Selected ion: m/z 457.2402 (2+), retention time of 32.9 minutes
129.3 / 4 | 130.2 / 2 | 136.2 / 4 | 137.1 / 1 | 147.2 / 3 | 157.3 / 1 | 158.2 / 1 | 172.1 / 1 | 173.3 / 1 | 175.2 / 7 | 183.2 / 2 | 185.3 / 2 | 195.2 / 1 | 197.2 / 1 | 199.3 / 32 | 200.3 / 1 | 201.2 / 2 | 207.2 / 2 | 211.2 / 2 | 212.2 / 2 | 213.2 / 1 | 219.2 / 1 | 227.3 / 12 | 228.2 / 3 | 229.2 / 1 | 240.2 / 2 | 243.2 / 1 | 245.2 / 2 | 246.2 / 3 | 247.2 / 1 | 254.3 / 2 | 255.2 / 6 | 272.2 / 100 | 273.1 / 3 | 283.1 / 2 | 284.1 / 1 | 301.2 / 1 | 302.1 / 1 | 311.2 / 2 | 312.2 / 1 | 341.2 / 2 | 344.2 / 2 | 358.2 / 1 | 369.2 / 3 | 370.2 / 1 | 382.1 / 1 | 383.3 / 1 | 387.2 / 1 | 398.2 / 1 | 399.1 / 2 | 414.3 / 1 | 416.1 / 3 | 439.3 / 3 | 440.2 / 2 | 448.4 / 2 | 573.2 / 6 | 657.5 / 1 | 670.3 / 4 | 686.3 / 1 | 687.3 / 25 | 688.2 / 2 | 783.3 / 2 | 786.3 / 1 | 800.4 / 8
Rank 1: ILNGEDPR
Probability correct: 99%
Competing matches: none close
Molecular formula: C38H64N12O14; Mass error: -0.7 ppm; Explained intensity: 69%; Backbone bonds with an ion: 5 of 7; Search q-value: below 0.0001; Measured neutral mass: 912.466 Da
Ions assigned: {"175.2": "y1", "199.3": "a2", "227.3": "b2", "254.3": "y2-H2O", "255.2": "y2-NH3", "272.2": "y2", "369.2": "y3-H2O", "573.2": "y5", "670.3": "y6-NH3", "687.3": "y6", "688.2": "y6 iso1", "800.4": "y7"}

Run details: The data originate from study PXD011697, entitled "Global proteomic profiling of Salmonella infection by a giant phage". The sample material stems from Salmonella phage SPN3US. Proteins were cut into peptides with trypsin. Spectra from Orbitrap Fusion Lumos. MS2 resolution: low (0.5 m/z tolerance).